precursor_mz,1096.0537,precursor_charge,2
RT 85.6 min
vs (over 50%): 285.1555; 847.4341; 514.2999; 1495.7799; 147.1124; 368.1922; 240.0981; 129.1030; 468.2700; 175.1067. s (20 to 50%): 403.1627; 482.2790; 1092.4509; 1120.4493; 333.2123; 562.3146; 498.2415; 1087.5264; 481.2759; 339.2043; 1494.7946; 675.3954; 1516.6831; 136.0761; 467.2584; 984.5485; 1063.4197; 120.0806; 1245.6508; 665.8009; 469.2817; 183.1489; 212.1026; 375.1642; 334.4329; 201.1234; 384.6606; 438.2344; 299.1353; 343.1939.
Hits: unknown
Precursor neutral mass: 2190.093 Da

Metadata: The sample derives from Homo sapiens. Conditions of this sample: strain: VCaP; material: prostate cancer cell line. Digestion enzyme: trypsin. Acquisition details: instrument Q Exactive Plus, fragmentation HCD.